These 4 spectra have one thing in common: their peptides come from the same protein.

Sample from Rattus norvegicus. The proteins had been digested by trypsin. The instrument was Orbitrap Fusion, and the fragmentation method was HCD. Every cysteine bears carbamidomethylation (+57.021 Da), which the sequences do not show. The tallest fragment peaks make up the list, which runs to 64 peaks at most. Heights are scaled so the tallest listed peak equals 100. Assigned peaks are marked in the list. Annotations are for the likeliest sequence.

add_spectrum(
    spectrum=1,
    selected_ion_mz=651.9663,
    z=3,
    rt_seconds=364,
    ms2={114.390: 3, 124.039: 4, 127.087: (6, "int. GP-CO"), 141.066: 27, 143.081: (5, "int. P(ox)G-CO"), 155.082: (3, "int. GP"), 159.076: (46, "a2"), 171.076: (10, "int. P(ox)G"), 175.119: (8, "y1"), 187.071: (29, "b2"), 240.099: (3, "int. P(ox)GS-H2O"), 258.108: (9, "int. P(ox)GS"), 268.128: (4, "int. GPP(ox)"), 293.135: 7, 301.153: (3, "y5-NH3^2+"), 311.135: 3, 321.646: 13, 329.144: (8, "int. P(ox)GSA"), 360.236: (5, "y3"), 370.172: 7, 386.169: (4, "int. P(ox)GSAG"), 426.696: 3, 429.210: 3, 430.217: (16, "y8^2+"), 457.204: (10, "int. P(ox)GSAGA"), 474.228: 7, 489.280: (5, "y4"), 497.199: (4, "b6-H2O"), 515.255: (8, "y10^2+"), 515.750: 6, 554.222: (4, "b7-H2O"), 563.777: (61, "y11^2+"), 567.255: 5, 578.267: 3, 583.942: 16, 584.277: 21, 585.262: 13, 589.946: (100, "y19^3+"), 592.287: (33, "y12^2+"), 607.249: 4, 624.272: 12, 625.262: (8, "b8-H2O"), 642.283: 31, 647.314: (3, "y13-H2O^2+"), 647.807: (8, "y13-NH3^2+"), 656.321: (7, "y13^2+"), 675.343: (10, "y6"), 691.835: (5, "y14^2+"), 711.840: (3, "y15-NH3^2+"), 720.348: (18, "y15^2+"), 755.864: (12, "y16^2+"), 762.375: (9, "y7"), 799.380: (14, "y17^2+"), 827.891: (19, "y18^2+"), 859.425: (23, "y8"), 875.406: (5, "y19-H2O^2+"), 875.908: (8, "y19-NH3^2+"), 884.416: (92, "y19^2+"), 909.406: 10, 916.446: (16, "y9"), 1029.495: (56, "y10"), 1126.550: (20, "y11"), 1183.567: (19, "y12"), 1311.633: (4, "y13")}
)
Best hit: GEP(ox)GSAGAQGPP(ox)GPSGEEGKR - 90%

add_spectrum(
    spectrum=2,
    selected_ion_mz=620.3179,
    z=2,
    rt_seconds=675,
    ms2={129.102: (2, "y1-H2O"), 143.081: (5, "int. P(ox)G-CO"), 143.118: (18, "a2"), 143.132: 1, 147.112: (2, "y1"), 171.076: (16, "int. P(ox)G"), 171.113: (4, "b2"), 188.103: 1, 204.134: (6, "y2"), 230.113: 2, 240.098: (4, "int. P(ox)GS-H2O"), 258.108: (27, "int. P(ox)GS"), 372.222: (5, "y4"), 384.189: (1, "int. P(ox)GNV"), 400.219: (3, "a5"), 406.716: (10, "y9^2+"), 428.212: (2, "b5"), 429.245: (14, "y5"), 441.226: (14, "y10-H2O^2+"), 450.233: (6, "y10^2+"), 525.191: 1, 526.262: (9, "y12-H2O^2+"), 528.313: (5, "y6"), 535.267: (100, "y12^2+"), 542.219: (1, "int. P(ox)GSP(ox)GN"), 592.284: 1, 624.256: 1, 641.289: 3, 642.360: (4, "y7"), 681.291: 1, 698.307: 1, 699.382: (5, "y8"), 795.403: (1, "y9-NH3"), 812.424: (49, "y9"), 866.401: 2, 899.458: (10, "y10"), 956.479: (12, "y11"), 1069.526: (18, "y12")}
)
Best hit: GLP(ox)GSP(ox)GNVGPAGK - 90%

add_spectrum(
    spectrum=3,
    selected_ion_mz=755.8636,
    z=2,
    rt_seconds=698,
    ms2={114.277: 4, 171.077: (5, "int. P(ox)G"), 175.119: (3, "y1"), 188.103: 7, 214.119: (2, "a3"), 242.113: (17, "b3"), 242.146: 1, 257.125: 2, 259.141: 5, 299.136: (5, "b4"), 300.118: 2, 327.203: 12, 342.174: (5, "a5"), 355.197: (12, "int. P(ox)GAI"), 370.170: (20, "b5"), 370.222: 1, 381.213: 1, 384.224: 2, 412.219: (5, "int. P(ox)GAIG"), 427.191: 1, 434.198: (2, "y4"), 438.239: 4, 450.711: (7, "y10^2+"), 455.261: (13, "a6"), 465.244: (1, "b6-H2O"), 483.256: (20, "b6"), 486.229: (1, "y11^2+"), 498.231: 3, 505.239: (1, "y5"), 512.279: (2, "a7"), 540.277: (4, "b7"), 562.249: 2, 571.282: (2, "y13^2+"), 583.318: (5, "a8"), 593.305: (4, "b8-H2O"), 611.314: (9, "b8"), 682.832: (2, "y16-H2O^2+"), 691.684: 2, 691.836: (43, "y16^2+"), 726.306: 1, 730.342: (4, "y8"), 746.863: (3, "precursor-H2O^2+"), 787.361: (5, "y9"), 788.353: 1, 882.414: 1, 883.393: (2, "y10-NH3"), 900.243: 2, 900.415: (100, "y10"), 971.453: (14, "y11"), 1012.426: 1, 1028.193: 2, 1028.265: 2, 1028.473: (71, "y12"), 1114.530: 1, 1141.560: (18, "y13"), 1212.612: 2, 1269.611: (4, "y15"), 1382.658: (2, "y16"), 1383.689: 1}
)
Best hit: GAP(ox)GAIGAP(ox)GPAGASGDR - 90%

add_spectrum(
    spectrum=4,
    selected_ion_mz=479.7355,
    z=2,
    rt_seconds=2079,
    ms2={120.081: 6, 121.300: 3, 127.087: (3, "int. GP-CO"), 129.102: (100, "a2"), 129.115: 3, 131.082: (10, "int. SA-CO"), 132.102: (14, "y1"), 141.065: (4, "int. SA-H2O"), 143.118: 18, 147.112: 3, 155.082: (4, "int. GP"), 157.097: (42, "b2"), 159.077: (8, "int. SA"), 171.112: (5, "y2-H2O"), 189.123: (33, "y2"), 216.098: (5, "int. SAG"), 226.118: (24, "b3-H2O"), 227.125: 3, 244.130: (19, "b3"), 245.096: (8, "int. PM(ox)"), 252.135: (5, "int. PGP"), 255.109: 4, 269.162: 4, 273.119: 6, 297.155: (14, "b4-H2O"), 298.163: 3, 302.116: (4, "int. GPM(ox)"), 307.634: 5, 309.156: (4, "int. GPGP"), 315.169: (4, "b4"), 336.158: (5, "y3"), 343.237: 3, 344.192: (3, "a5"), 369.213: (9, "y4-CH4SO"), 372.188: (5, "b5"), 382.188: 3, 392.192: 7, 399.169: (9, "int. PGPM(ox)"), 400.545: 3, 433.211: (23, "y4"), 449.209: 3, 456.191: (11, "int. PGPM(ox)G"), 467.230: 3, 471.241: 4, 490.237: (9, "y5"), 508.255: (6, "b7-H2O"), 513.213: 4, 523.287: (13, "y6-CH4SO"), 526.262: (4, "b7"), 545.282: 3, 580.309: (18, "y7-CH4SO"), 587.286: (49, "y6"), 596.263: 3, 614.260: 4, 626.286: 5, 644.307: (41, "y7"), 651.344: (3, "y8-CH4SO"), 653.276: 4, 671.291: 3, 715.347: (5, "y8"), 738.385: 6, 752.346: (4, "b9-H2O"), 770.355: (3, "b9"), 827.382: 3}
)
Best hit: GVSAGPGPM(ox)GL - 85% / GVSAGPGP(ox)MGL - 10%

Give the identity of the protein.
Collagen alpha-2(I) chain (Col1a2, P02466).

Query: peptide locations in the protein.
GVSAGPGPMGL (91-101), GEPGSAGAQGPPGPSGEEGKR (367-387), GLPGSPGNVGPAGK (457-470), GAPGAIGAPGPAGASGDR (682-699).

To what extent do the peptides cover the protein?
That is 64 of 1372 residues, so 5%.